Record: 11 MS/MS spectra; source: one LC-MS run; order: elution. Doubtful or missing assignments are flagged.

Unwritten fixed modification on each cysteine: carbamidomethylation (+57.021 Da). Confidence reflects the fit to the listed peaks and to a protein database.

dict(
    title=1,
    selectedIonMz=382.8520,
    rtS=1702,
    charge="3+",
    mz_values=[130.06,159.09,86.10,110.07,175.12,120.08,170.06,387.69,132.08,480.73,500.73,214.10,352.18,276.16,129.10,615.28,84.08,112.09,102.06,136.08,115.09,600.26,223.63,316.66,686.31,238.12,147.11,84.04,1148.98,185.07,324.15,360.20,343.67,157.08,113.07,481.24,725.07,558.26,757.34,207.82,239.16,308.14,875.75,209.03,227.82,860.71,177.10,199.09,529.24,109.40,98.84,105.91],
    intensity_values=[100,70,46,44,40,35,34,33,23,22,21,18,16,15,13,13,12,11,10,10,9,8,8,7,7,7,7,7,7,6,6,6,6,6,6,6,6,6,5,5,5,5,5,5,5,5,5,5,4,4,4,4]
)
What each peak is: 175.12 = y1, 223.63 = y3++, 316.66 = y5++, 352.18 = y6++, 387.69 = y7++, 480.73 = y8++, 558.26 = y4-NH3, 615.28 = y5-NH3, 686.31 = y6-NH3, 343.67 = y6-NH3++, 84.04 = imm. E-H2O, 102.06 = imm. E, 112.09 = imm. R-NH3, 159.09 = imm. W
Best candidate: WWAAGERDR
Match probability: 0.98

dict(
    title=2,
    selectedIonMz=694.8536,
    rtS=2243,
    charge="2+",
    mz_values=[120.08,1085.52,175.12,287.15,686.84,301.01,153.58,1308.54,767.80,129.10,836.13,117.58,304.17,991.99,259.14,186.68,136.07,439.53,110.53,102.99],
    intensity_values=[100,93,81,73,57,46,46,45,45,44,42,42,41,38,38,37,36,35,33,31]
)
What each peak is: none
Best candidate: unassigned

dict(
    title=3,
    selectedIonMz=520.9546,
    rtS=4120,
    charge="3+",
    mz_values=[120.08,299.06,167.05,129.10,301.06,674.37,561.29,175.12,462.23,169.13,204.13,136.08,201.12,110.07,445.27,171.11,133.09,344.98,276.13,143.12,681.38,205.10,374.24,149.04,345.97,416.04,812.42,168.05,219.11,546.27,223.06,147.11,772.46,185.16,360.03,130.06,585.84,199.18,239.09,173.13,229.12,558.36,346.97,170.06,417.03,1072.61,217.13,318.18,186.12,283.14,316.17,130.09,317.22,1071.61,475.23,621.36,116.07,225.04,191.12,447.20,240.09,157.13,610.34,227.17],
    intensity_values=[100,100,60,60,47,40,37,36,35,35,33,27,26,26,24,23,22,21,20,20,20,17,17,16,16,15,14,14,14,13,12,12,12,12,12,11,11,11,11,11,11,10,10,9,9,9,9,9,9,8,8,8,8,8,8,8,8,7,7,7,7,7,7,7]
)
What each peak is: none
Best candidate: none found
A peptide near this m/z would explain some peaks: LGFAVGNKDVLAGLGK [z=3] - 147.11 = y1, 171.11 = b2, 204.13 = y2, 317.22 = y3, 318.18 = b3, 374.24 = y4, 445.27 = y5, 772.46 = y8, 1071.61 = y11

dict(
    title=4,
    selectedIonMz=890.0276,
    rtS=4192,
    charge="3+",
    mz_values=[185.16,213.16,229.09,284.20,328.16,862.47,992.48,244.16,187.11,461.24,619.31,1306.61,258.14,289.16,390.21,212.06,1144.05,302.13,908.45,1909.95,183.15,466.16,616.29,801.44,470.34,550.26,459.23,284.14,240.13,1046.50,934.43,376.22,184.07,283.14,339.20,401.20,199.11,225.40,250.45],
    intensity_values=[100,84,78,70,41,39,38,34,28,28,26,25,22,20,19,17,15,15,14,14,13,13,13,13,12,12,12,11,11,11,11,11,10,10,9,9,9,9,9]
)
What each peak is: none
Best candidate: unassigned

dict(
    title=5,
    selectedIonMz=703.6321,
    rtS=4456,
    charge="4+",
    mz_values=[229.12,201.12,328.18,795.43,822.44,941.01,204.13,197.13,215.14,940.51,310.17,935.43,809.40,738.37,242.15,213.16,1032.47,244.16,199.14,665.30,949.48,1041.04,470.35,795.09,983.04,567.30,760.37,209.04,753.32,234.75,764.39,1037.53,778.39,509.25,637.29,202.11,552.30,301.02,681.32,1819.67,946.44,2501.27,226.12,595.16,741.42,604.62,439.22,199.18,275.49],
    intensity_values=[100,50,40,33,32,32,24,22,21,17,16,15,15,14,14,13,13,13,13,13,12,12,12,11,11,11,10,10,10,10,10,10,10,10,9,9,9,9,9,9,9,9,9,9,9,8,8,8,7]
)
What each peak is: none
Best candidate: unassigned

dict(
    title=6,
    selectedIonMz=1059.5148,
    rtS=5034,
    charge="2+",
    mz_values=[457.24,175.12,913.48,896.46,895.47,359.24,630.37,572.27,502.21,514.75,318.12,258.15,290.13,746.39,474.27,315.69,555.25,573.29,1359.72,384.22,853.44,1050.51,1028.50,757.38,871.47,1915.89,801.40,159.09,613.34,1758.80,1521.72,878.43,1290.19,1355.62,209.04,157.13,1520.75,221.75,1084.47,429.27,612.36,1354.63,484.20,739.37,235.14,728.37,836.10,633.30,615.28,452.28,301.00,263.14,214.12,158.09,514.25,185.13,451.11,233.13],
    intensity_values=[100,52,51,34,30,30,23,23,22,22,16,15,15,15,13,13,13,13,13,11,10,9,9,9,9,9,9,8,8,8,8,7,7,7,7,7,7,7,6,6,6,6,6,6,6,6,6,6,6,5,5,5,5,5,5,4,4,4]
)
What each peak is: none
Best candidate: not identified

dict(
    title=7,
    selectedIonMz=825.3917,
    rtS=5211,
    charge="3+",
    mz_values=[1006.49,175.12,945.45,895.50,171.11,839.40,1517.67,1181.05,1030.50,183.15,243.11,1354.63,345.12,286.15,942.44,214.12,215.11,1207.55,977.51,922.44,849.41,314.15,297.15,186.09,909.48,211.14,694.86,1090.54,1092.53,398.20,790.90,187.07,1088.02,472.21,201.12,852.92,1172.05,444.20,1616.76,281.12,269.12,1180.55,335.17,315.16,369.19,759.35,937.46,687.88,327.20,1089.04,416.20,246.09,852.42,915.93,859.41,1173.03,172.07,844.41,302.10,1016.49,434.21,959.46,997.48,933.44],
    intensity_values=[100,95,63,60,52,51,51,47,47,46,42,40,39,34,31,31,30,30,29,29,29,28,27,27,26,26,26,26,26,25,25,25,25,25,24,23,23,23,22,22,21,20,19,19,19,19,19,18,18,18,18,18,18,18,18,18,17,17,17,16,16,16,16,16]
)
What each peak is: none
Best candidate: none found
A peptide near this m/z would explain some peaks: AGGGAMNSLTVYFDDKTNMDQLK [z=3] - 186.09 = b3, 243.11 = b4, 314.15 = b5, 759.35 = b9, 849.41 = y7, 959.46 = b11, 977.51 = y8, 1092.53 = y9, 1354.63 = y11, 1616.76 = y13

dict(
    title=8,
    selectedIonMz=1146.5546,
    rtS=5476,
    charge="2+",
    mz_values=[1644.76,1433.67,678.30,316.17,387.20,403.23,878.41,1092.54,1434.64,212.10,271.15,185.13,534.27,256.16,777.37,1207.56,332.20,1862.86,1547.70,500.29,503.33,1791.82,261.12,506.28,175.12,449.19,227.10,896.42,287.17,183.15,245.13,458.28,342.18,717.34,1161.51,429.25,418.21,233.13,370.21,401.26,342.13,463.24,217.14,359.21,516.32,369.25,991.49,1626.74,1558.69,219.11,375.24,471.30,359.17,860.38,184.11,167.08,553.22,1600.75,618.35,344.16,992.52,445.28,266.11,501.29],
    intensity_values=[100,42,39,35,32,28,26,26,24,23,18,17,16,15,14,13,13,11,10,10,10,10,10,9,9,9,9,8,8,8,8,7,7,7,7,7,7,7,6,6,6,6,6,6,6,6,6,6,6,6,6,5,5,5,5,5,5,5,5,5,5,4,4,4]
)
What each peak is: 175.12 = y1, 449.19 = y4, 678.30 = y7, 777.37 = y8, 878.41 = y9, 991.49 = y10, 1092.54 = y11, 1207.56 = y12, 1433.67 = y14, 717.34 = y14++, 1547.70 = y15, 1644.76 = y16, 1791.82 = y17, 896.42 = y17++, 1862.86 = y18, 185.13 = b2, 316.17 = b3, 429.25 = b4, 500.29 = b5, 1626.74 = y16-H2O, 401.26 = a4, 184.11 = PN-CO internal, 212.10 = PN internal, 217.14 = MI-CO internal, 219.11 = AF internal, 227.10 = PE internal, 245.13 = MI internal, 332.20 = IAF internal, 342.13 = PED internal, 359.17 = FPN internal, 387.20 = AMIA internal, 463.24 = MIAF internal, 553.22 = PNPED internal
Best candidate: LAMIAFPNPEDTITVGTAGCGR selected as M+1
Match probability: 0.90

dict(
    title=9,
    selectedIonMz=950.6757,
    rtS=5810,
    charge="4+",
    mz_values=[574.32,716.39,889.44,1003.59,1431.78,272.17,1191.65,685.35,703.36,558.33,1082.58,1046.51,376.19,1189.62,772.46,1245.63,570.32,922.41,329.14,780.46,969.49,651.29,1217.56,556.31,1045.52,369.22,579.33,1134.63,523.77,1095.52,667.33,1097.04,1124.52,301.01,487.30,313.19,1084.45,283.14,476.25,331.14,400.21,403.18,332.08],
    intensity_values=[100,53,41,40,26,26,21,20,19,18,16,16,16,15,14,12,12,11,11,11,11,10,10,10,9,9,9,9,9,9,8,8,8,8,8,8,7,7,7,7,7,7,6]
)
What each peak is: none
Best candidate: unassigned

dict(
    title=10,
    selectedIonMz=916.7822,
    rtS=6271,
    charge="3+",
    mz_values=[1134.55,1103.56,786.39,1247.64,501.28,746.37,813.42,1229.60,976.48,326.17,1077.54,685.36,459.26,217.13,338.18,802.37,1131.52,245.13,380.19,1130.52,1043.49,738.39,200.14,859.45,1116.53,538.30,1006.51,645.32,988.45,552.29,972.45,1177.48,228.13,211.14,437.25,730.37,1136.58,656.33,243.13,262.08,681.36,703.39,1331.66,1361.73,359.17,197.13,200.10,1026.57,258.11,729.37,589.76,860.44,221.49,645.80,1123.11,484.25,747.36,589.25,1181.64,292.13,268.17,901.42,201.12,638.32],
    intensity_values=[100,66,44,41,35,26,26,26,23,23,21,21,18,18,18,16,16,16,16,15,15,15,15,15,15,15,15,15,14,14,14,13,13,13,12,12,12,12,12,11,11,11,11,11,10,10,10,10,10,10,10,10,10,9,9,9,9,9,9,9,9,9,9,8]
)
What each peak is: none
Best candidate: none found

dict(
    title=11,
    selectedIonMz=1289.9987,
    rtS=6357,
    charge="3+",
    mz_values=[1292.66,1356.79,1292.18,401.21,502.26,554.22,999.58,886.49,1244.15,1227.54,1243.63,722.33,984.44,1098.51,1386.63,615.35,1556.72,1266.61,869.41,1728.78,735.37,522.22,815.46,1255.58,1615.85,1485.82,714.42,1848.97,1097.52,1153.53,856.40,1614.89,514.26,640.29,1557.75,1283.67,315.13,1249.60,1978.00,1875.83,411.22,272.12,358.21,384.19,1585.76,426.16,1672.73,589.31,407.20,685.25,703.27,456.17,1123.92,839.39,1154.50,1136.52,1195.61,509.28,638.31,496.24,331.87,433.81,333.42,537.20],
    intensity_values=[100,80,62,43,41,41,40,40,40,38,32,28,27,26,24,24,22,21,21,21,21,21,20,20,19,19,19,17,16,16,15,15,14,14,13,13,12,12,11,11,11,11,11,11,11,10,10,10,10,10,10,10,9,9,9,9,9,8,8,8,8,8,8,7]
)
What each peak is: none
Best candidate: unassigned
A peptide near this m/z would explain some peaks: EQANEMFGDGIMSAIDFSLDMEK [z=2] - 407.20 = y3, 522.22 = y4, 703.27 = b6, 869.41 = y7, 984.44 = y8, 1097.52 = y9, 1386.63 = y12, 1728.78 = y16

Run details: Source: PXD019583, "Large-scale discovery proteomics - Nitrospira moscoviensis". The biological material was derived from Nitrospira moscoviensis. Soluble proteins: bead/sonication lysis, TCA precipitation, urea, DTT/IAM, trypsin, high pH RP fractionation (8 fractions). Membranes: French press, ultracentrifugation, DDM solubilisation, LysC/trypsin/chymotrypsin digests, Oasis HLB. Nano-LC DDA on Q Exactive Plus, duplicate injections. The peptides come from proteins digested with trypsin.